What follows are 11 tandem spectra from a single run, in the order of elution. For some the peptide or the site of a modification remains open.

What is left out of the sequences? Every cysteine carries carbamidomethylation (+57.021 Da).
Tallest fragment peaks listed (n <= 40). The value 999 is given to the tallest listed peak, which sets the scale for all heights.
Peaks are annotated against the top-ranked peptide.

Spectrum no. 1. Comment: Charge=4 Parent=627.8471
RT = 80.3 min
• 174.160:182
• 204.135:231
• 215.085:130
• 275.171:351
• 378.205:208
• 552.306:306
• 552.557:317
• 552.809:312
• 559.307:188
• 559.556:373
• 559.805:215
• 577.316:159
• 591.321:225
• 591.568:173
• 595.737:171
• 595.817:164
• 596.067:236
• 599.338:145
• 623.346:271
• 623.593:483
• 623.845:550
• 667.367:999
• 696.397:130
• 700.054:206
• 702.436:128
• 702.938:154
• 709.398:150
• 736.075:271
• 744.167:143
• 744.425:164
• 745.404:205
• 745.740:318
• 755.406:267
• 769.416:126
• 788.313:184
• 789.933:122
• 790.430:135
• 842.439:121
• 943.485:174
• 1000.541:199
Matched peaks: 204.135 -> y2 +GK | 275.171 -> y3 +A | 599.338 -> b15+++ | 1000.541 -> b17++ +FG | 667.367 -> b17+++ | 745.404 -> b19+++ +PH | 789.933 -> b13-NH3++ | 623.346 -> p-H2O++++ | 623.593 -> p-NH3++++ | 623.845 -> p-NH3++++ M+1 | 745.740 -> b19+++ M+1 | 790.430 -> b13-NH3++ M+1
Sequence: VFRRYVEVGRVAYISFGPHAGK [60%] / something unlisted [40%]

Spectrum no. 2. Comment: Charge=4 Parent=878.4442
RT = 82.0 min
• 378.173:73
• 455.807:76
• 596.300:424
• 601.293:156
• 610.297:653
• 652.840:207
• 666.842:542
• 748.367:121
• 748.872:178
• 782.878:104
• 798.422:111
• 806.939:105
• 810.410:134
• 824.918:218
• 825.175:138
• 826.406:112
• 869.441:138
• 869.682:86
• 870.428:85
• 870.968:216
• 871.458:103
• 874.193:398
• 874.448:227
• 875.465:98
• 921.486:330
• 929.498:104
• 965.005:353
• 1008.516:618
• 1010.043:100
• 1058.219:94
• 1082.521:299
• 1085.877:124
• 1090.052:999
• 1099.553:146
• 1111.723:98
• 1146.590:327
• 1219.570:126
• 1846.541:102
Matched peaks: 806.939 -> y13++ | 870.968 -> y14++ +Q | 921.486 -> y15++ +T | 965.005 -> y16++ +S | 1008.516 -> y17++ +S | 1090.052 -> y18++ +Y | 1146.590 -> y19++ +L | 810.410 -> y20+++ +H | 1099.553 -> y27+++ | 824.918 -> y27++++ | 378.173 -> b3 +VDY | 1082.521 -> b9 | 1219.570 -> b10 +H | 610.297 -> b10++ | 666.842 -> b11++ +L | 748.367 -> b12++ +Y | 748.872 -> y12-NH3++ | 798.422 -> y13-NH3++ | 601.293 -> b10-H2O++ | 782.878 -> b13-H2O++ | 826.406 -> b14-H2O++ | 874.193 -> p-NH3++++ | 825.175 -> y27++++ M+1 | 874.448 -> p-NH3++++ M+1
Sequence: VDYNRLGYTHLYSSTQVSVRPLQHTQYER [90%]
Precursor error: +1.0 ppm
Intensity explained: 78%
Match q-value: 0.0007
From protein: Dolichyl-diphosphooligosaccharide--protein glycosyltransferase 48 kDa subunit (Ddost, O54734)
Protein positions: 377-405
Order not fixed by the main ion series: V1-D2, N4-T9, V17-R29

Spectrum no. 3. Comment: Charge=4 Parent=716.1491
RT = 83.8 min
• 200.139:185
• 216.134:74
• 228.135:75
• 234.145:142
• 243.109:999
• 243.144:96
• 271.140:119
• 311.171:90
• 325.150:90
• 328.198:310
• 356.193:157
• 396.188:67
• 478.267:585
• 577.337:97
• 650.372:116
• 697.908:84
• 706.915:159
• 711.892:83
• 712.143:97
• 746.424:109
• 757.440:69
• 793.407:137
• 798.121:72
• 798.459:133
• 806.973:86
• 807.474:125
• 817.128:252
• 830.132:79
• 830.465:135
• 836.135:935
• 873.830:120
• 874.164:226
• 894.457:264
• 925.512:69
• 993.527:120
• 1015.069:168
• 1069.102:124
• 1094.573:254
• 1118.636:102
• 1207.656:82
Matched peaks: 234.145 -> y2 +SK | 478.267 -> y4 +PF | 577.337 -> y5 +V | 793.407 -> y7 +SE | 894.457 -> y8 +T | 993.527 -> y9 +V | 1094.573 -> y10 +T | 1207.656 -> y11 +I | 711.892 -> y13++ +SK | 1069.102 -> y19++ | 1118.636 -> y20++ +V | 798.121 -> y22+++ +GV | 817.128 -> y23+++ +G | 836.135 -> y24+++ +G | 873.830 -> y25+++ +L | 243.109 -> b3 +AGN | 356.193 -> b4 +L | 216.134 -> y2-H2O | 396.188 -> b5-NH3 | 328.198 -> a4 | 200.139 -> NL-CO internal | 228.135 -> NL internal | 271.140 -> GGGV internal | 798.459 -> y22+++ M+1 | 874.164 -> y25+++ M+1
Sequence: AGNLGGGVVTIERSKSKITVTSEVPFSK [99%]
Precursor error: +0.5 ppm
Intensity explained: 78%
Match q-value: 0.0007
From protein: Large ribosomal subunit protein eL22 (Rpl22, P67984)
Protein positions: 53-80
Order not fixed by the main ion series: A1-N3, G7-V8, T10-K15, S16-K17, S22-E23, P25-F26, S27-K28

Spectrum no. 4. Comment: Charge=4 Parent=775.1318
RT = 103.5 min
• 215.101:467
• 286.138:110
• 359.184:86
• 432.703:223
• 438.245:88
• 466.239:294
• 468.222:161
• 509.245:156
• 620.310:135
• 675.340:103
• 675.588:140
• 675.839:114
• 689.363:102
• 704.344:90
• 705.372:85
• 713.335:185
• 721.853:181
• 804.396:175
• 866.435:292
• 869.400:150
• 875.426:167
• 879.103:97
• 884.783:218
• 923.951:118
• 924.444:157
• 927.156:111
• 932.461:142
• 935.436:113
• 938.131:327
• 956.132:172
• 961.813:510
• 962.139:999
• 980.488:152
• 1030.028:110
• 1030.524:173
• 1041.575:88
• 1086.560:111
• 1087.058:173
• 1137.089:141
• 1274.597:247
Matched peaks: 509.245 -> y5 | 713.335 -> y7 +GF | 866.435 -> y15++ | 923.951 -> y16++ +D | 980.488 -> y17++ +L | 1030.028 -> y18++ +V | 1086.560 -> y19++ +L | 1137.089 -> y20++ +T | 884.783 -> y24+++ | 938.131 -> y25+++ +C | 961.813 -> y26+++ +A | 215.101 -> b2 +DV | 286.138 -> b3 +A | 956.132 -> b26+++ | 466.239 -> NHTL internal | 1030.524 -> y18++ M+1 | 1087.058 -> y19++ M+1
Sequence: DVACGANHTLVLDSQKRVFSWGFGGYGR [90%]
Precursor error: -0.2 ppm
Intensity explained: 48%
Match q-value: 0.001
From protein: Protein RCC2 (Rcc2, Q8BK67)
Protein positions: 332-359
Order not fixed by the main ion series: D1-V2, G5-H8, S14-W21, G22-F23, G24-Y26, G27-R28

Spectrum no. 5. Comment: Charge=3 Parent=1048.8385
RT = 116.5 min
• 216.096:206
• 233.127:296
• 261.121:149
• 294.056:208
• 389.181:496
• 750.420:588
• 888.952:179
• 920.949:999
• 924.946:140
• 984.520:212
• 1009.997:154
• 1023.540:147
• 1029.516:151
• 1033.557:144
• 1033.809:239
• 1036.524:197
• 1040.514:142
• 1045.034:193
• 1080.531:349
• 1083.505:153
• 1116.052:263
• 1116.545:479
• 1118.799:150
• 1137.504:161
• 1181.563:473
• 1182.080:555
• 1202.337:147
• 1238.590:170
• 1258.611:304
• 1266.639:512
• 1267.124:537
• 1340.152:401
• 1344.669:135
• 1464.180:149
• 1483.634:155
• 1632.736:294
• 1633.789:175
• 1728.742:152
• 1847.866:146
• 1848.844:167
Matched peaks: 750.420 -> y6 | 984.520 -> y8 +AY | 1344.669 -> y11 +SCI | 1632.736 -> y14 +GCA | 1847.866 -> y16 +SK | 1045.034 -> y19++ +AAV | 1080.531 -> y20++ +A | 1116.052 -> y21++ +A | 1181.563 -> y22++ +M | 1266.639 -> y24++ +GL | 1340.152 -> y25++ +F | 1116.545 -> y21++ M+1
Sequence: SSSGFFGLMAAAAVSKGCASCIAYPHEVIR [90%]
Precursor error: -1.7 ppm
Intensity explained: 37%
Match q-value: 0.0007
From protein: Solute carrier family 25 member 33 (Slc25a33, Q3TZX3)
Protein positions: 229-258
Order not fixed by the main ion series: S1-F5, G7-L8, A12-V14, S15-K16, G17-A19, S20-I22, A23-Y24, P25-R30

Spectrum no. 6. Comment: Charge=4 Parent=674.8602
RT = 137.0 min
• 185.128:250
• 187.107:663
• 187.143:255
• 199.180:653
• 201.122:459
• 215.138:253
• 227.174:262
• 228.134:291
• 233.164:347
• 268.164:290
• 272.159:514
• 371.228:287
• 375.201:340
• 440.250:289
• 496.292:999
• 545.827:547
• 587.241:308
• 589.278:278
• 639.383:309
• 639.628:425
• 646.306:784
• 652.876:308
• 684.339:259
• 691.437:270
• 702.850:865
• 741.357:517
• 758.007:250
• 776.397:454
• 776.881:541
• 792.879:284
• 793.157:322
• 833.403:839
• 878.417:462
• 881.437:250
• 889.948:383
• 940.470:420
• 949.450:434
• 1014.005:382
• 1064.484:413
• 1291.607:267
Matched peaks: 375.201 -> y3 +AER | 684.339 -> y6 +HTA | 741.357 -> y7 +G | 878.417 -> y8 +H | 949.450 -> y9 +A | 1064.484 -> y10 +D | 1291.607 -> y12 +NI | 646.306 -> y12++ | 702.850 -> y13++ +L | 833.403 -> y15++ +NF | 889.948 -> y16++ +L | 940.470 -> y17++ +T | 1014.005 -> y18++ +F | 187.107 -> b2 +VS | 881.437 -> y16-NH3++ | 268.164 -> b3-H2O | 185.128 -> LA internal | 187.143 -> TL-CO internal | 201.122 -> SL internal | 215.138 -> TL internal | 228.134 -> LN internal | 272.159 -> SLA internal | 371.228 -> VSLA internal
Sequence: VSVSLALFTLNFLNIDAHGHTAAER [99%]
Precursor error: +1.3 ppm
Intensity explained: 59%
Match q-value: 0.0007
Order not fixed by the main ion series: V1-S2, V3-L7, N11-F12, N14-I15, H20-A22, A23-R25

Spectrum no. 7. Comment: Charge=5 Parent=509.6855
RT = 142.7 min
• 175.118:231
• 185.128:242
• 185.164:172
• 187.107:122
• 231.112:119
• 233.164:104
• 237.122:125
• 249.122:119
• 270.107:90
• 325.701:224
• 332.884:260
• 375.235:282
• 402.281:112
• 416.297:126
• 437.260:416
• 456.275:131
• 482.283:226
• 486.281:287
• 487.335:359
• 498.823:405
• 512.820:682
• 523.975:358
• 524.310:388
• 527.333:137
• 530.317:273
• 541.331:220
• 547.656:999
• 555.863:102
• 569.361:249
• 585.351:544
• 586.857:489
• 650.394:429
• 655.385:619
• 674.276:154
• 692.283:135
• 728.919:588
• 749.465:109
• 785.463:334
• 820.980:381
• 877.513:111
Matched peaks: 175.118 -> y1 +R | 402.281 -> y3 +KV | 530.317 -> y9++ | 586.857 -> y10++ +L | 655.385 -> y11++ +H | 437.260 -> y11+++ | 728.919 -> y12++ +F | 486.281 -> y12+++ | 785.463 -> y13++ +L | 523.975 -> y13+++ | 820.980 -> y14++ +A | 547.656 -> y14+++ | 877.513 -> y15++ +I | 585.351 -> y15+++ | 692.283 -> b7 | 270.107 -> b3-H2O | 674.276 -> b7-H2O | 185.128 -> IA internal | 524.310 -> y13+++ M+1
Sequence: GTEFEGAVIALFHLLATRTDKVR [90%]
Precursor error: +2.0 ppm
Intensity explained: 59%
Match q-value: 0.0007
From protein: Protein transport protein Sec61 subunit alpha isoform 2 (Sec61a2, Q9JLR1)
Protein positions: 206-228
Order not fixed by the main ion series: G1-A7, L15-D20, K21-V22

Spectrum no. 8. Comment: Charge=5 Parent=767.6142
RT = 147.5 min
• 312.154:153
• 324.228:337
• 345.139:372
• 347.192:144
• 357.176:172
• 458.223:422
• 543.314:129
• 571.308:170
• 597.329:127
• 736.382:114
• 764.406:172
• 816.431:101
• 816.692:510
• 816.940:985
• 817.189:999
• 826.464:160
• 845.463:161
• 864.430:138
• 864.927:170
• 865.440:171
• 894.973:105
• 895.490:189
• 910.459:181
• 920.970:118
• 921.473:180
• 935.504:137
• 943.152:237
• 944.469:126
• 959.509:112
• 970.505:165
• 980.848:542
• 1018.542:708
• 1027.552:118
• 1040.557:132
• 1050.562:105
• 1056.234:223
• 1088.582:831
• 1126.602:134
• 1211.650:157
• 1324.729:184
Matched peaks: 935.504 -> y7 | 1211.650 -> y9 +YL | 1324.729 -> y10 +L | 826.464 -> y13++ +DLV | 943.152 -> y22+++ | 980.848 -> y23+++ +I | 1018.542 -> y24+++ +I | 1056.234 -> y25+++ +L | 1088.582 -> y26+++ +P | 458.223 -> b4 | 571.308 -> b5 +L | 312.154 -> b3-H2O | 764.406 -> b7-NH3 | 543.314 -> a5 | 324.228 -> LPL internal | 345.139 -> TDQ internal | 357.176 -> DQL internal
Sequence: LTDQLPLIIVCDRFDFVHDLVLYLYRNNLQK [90%]
Precursor error: +0.2 ppm
Intensity explained: 49%
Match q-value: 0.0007
Order not fixed by the main ion series: L1-Q4, V10-H18, D19-V21, Y23-L24, Y25-K31

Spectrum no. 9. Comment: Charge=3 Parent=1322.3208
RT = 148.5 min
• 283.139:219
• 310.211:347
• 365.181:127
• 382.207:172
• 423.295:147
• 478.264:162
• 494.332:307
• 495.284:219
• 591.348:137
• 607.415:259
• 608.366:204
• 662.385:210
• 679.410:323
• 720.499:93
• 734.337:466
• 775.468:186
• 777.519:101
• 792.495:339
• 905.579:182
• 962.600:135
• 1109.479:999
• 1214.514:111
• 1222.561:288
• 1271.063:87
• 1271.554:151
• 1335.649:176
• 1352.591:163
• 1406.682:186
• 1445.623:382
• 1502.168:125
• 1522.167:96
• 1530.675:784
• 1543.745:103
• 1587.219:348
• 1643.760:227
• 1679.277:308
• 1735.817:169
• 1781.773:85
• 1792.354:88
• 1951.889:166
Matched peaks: 734.337 -> y5 | 1109.479 -> y8 +PYD | 1222.561 -> y9 +L | 1335.649 -> y10 +L | 1406.682 -> y11 +A | 1543.745 -> y12 +H | 1214.514 -> y19++ | 1271.063 -> y20++ +I | 1352.591 -> y21++ +Y | 1445.623 -> y22++ +W | 1502.168 -> y23++ +I | 1530.675 -> y24++ +G | 1587.219 -> y25++ +L | 1643.760 -> y26++ +L | 1679.277 -> y27++ +A | 1735.817 -> y28++ +L | 1792.354 -> y29++ +L | 283.139 -> b3 +NAP | 382.207 -> b4 +V | 679.410 -> b7 +LLA | 792.495 -> b8 +L | 905.579 -> b9 +L | 962.600 -> b10 +G | 1522.167 -> y24-NH3++ | 365.181 -> b4-NH3 | 478.264 -> b5-NH3 | 591.348 -> b6-NH3 | 662.385 -> b7-NH3 | 775.468 -> b8-NH3 | 310.211 -> PVL internal | 423.295 -> PVLL internal | 494.332 -> PVLLA internal | 607.415 -> PVLLAL internal
Sequence: NAPVLLALLGIWYINCYGCETHALLPYDQYMHR [99%]
Precursor error: +3.6 ppm
Intensity explained: 89%
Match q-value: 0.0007
From protein: Glucose-6-phosphate isomerase (Gpi, P06745)
Protein positions: 315-347
Order not fixed by the main ion series: N1-P3, N15-T21, P26-D28, Q29-R33

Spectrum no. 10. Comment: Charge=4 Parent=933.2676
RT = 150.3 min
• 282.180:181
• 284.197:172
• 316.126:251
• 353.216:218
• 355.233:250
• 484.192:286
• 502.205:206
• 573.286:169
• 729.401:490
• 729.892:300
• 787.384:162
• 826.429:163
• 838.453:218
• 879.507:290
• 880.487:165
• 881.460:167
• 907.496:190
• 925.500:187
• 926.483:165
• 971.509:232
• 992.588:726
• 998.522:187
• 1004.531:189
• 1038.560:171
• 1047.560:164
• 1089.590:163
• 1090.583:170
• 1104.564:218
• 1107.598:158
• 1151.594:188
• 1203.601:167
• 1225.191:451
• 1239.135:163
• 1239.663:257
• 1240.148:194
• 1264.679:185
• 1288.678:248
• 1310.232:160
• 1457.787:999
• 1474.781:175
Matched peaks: 838.453 -> y7 | 925.500 -> y8 +S | 1038.560 -> y9 +L | 1457.787 -> y13 | 729.401 -> y13++ | 1225.191 -> y22++ | 1310.232 -> y24++ +AV | 316.126 -> b2 +EW | 502.205 -> b3 +W | 998.522 -> b8 | 907.496 -> y8-H2O | 484.192 -> b3-H2O | 1264.679 -> b11-NH3 | 1474.781 -> b13-NH3 | 282.180 -> PAL internal | 284.197 -> GLL internal | 355.233 -> GLLA internal
Sequence: EWWVQVGLLAVPLLAAYLHIPPPQLSPALHSWK [90%]
Precursor error: -5.0 ppm
Intensity explained: 49%
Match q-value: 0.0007
From protein: Mesoderm-specific transcript protein (Mest, Q07646)
Protein positions: 12-44
Order not fixed by the main ion series: E1-W2, V4-L8, A10-V11, P12-I20, P21-Q24, P27-K33

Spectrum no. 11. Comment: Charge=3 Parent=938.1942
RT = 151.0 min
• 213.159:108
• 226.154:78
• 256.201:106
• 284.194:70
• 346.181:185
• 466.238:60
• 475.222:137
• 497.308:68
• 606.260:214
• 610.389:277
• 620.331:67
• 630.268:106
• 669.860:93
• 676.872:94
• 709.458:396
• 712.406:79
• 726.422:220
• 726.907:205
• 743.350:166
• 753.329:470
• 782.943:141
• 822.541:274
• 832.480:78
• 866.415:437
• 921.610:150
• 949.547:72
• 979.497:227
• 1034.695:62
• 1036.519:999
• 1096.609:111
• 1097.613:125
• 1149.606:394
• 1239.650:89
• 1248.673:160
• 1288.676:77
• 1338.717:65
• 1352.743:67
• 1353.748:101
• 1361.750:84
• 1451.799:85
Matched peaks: 346.181 -> y3 +GNR | 475.222 -> y4 +E | 606.260 -> y5 +M | 753.329 -> y6 +F | 866.415 -> y7 +I | 979.497 -> y8 +I | 1036.519 -> y9 +G | 1149.606 -> y10 +L | 1248.673 -> y11 +V | 1361.750 -> y12 +L | 630.268 -> b6 | 743.350 -> b7 +I | 1239.650 -> b12 | 620.331 -> b12++ | 1352.743 -> b13 +L | 676.872 -> b13++ | 1451.799 -> b14 +V | 782.943 -> b15++ +L | 832.480 -> b16++ +V | 213.159 -> LV internal | 226.154 -> PK internal | 284.194 -> GLL internal | 497.308 -> PKTGL internal | 610.389 -> PKTGLL internal | 1353.748 -> b13 M+1
Sequence: ISNEEGIPKTGLLVLVLGIIFMEGNR [99%]
Precursor error: +1.4 ppm
Intensity explained: 70%
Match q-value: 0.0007
From protein: MAGE family member A13 (Magea13, Q99PA7)
Protein positions: 165-190
Order not fixed by the main ion series: I1-G6, P8-L12, G24-R26

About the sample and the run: Sample species: Mus musculus. Proximity labeling with TurboID knocked into the endogenous Pdzd8 locus of mouse Neuro2a cells was used to identify proteins near PDZD8 at ER-mitochondria contact sites. Cells were labeled with biotin and biotinylated peptides were enriched and identified by LC-MS/MS. Biotin 50 µM 30 min labeling; SDS lysis, acetone precipitation, urea denaturation, reduction/alkylation, trypsin digestion, streptavidin bead enrichment of biotinylated peptides; nano-LC C18 120 min gradient, Q Exactive Plus, top-15 HCD DDA. Recorded for this sample: strain: Neuro2a; material: cells; genotype: Pdzd8-V5-TurboID knock-in; treatment: biotin; dose: 50 µM; time: 30 min; medium: DMEM complete; extract: streptavidin-enriched biotinylated peptides. Proteolysis: trypsin.